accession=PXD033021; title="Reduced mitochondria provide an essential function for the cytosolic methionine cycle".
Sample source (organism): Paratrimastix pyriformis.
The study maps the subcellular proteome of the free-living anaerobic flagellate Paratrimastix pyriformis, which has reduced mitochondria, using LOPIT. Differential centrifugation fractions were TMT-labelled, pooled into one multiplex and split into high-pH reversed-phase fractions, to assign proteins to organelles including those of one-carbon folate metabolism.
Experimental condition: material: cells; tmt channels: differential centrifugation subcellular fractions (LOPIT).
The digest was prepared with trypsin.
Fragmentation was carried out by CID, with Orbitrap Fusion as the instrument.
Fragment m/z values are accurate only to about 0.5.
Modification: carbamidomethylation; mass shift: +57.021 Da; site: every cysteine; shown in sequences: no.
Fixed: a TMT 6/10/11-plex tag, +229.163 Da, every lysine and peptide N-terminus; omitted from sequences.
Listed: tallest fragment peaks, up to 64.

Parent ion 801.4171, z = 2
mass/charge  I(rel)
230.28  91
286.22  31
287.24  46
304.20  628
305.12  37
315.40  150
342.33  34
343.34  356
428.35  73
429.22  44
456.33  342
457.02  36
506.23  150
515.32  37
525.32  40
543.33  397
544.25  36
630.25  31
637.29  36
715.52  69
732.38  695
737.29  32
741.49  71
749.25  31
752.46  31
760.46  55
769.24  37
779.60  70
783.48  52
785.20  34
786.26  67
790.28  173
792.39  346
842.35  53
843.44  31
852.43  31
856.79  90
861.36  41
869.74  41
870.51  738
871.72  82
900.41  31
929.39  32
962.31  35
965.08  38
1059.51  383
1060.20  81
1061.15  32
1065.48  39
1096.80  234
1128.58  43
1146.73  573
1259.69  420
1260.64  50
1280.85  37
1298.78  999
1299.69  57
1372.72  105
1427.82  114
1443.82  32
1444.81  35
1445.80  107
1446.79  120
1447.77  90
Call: LISPTEPESDER (confidence 99%)
Modifications: only the fixed ones
Theoretical neutral mass: 1600.8147 Da
Matched intensity: 78%
Bond coverage: 8 of 11
Organism: Paratrimastix pyriformis
Fragment annotation: [(304.20, "y2 +ER"), (506.23, "y4 +SD"), (732.38, "y6 +PE"), (861.36, "y7 +E"), (1059.51, "y9 +PT"), (1146.73, "y10 +S"), (1259.69, "y11 +I"), (343.34, "b1 +L"), (456.33, "b2 +I"), (543.33, "b3 +S"), (741.49, "b5 +PT"), (870.51, "b6 +E"), (1096.80, "b8 +PE"), (1298.78, "b10 +SD"), (1427.82, "b11 +E"), (286.22, "y2-H2O"), (287.24, "y2-NH3"), (1128.58, "y10-H2O"), (525.32, "b3-H2O"), (852.43, "b6-H2O"), (1280.85, "b10-H2O"), (315.40, "a1"), (428.35, "a2"), (515.32, "a3"), (792.39, "parent-H2O²⁺"), (544.25, "b3 iso1"), (1260.64, "y11 iso1"), (1299.69, "b10 iso1")]